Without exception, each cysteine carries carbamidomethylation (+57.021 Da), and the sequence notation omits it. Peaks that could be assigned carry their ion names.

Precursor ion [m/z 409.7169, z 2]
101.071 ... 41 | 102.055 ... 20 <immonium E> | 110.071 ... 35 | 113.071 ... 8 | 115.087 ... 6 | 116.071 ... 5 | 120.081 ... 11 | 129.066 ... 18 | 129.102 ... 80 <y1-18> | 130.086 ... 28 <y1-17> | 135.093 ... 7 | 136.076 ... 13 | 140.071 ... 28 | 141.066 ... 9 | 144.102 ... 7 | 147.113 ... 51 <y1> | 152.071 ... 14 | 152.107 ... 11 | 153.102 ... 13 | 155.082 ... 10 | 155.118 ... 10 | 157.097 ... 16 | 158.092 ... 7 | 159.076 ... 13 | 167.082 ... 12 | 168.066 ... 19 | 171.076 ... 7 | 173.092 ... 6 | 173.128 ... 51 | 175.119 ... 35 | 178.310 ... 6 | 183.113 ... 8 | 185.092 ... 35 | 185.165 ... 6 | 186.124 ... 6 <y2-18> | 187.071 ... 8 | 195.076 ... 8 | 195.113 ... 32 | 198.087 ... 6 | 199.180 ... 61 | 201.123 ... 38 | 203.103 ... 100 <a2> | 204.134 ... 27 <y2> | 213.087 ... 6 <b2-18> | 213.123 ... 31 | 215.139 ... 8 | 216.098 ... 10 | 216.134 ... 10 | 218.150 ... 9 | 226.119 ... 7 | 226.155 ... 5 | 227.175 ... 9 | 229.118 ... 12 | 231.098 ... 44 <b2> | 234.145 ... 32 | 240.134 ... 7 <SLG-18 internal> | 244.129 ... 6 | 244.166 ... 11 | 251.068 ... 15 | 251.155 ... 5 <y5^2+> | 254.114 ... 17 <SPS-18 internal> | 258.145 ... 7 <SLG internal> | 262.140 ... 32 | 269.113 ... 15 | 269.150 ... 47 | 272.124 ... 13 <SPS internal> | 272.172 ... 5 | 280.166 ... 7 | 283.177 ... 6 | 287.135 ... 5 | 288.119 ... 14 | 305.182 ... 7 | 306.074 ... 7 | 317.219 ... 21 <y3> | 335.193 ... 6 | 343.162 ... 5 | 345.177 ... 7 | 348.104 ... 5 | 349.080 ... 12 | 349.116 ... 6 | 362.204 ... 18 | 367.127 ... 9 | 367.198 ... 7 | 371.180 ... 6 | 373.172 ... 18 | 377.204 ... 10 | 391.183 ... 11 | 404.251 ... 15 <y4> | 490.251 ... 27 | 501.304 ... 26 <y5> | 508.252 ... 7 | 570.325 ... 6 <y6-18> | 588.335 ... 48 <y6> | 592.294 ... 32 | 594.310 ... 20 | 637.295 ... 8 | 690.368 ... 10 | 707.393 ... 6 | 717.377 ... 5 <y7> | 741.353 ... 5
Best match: TESPSLGK
Probability correct: 99%
Molecular formula: C34H59N9O14
Cleavages seen: 7 of 7
Source protein: G protein-regulated inducer of neurite outgrowth 1 (GPRIN1, Q7Z2K8)
Stretches of unproven order: none

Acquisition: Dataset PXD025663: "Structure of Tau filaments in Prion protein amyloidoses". Organism: Homo sapiens. Enzyme used for proteolysis: trypsin. How were the spectra acquired? On Orbitrap Fusion Lumos, using HCD.